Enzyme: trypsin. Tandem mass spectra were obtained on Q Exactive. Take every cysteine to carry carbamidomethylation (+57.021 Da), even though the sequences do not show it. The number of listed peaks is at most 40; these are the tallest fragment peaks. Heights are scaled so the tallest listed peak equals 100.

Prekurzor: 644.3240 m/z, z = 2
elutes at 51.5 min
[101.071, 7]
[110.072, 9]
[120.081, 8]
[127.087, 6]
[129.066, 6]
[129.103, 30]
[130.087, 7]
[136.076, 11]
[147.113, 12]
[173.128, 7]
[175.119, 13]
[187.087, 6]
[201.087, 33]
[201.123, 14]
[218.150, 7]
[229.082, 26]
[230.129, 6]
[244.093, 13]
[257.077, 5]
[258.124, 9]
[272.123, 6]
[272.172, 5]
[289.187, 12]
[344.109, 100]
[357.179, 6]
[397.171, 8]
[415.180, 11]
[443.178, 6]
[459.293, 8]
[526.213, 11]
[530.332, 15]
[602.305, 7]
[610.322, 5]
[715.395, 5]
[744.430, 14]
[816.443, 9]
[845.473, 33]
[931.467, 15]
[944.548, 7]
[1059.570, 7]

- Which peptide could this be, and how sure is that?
  GADIDTLCVAPR (firm)

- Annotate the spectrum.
  a2 at 101.071, b2 at 129.066, y1 at 175.119, b3 at 244.093, y2 at 272.172, b4 at 357.179, y5 at 602.305, y6 at 715.395, y7 at 816.443, y8 at 931.467